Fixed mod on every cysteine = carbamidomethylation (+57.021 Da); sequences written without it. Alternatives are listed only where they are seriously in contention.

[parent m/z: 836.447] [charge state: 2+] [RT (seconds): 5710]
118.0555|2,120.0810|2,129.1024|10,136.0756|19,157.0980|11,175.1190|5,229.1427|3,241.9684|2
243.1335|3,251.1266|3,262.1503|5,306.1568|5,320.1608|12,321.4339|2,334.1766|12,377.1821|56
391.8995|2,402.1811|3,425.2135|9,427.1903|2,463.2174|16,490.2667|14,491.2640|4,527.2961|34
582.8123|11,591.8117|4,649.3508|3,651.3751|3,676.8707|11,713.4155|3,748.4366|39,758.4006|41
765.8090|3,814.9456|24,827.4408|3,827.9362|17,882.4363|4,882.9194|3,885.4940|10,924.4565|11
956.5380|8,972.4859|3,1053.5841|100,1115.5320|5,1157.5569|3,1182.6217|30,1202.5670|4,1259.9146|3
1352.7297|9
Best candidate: [+43.0058]-LYGLEPAHPLLYSR - 99%
Intensity explained: 85%; Bond coverage: 11 of 13; From protein: Probable fibrosin-1 (FBRS, Q9HAH7); Location: 395-408; Species: Homo sapiens; Precursor neutral mass: 1670.879 Da; Stretches of unproven order: P9-L11
Peak assignments: 1053.58 (y9) | 377.18 (b3) | 758.40 (y13++) | 748.44 (y6) | 527.30 (y9++) | 1182.62 (y10) | 136.08 (imm. Y) | 827.94 (parent-NH3++) | 463.22 (int. YGLE) | 490.27 (b4) | 334.18 (int. YGL) | 320.16 (b2) | 924.46 (b8) | 582.81 (y10-H2O++) | 157.10 (b1) | 676.87 (y12++) | 129.10 (a1) | 885.49 (y7) | 1352.73 (y12) | 425.21 (y3) | 956.54 (y8) | 175.12 (y1) | 306.16 (int. PAH) | 262.15 (y2) | 591.81 (y10++) | 243.13 (int. LE) | 827.44 (parent-H2O++)

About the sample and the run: Organism(s): Homo sapiens. The protein sample was treated with trypsin for digestion. Frag. method: HCD.